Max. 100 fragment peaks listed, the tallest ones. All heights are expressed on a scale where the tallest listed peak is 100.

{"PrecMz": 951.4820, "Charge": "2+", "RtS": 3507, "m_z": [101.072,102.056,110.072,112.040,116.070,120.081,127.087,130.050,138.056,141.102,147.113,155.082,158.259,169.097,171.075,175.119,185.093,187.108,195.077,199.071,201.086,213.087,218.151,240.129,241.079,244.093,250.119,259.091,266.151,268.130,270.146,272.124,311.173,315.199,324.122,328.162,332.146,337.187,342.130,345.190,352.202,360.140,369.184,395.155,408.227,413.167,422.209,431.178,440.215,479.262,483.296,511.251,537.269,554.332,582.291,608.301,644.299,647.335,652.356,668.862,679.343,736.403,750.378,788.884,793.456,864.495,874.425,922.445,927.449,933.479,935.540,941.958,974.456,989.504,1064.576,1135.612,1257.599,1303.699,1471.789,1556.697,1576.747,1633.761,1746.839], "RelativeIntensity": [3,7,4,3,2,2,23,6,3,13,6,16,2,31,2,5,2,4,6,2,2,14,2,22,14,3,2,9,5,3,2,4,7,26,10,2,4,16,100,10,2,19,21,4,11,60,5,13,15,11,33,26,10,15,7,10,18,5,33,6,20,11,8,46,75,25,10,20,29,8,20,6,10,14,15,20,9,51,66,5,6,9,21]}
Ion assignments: b3-H2O = 342.130 | y9 = 793.456 | y17 = 1471.789 | b4-H2O = 413.167 | y15 = 1303.699 | y15²⁺ = 652.356 | y5 = 483.296 | int AP = 169.097 | y3 = 315.199 | int PAAEAA = 511.251 | y10 = 864.495 | y11 = 935.540 | y13 = 1135.612 | b3 = 360.140 | int APAP = 337.187 | int PAAEA = 440.215 | y6 = 554.332 | y12 = 1064.576 | b2-H2O = 241.079 | b4 = 431.178 | int AP-CO = 141.102 | int PAPAA = 408.227 | int PAAAPA = 479.262 | y17²⁺ = 736.403 | int PAPAAE = 537.269 | b2 = 259.091 | int APAA = 311.173 | a1 = 102.056 | y1 = 147.113 | b1 = 130.050 | int PAP = 266.151 | a3 = 332.146 | int AAE = 272.124 | int AE = 201.086 | int TAP = 270.146 | y2 = 218.151
Rank 1: [+42.0106]-SETAPAPAAEAAPAAAPAPAK (99%)
Mods: acetylation on the N-terminus
Calculated monoisotopic mass: 1900.9531 Da
Error: -1.9 ppm
Intensity explained: 64%
Protein match: Histone H1.11L (P08287)
Location: 2-22
Neutral mass: 1900.949 Da

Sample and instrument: The sample derives from Gallus gallus. Spleen homogenized in SDS buffer, FASP digestion with trypsin/LysC after TCEP reduction and MMTS alkylation; nanoAcquity UPLC RP-18 160 min gradient, Q Exactive, data-dependent top-12 MS/MS, label-free quantification. Sample conditions: strain: specific-pathogen-free White Leghorn; material: spleen; time: 4 days post-infection. The peptides result from digestion with trypsin. The peptides were measured on Q Exactive.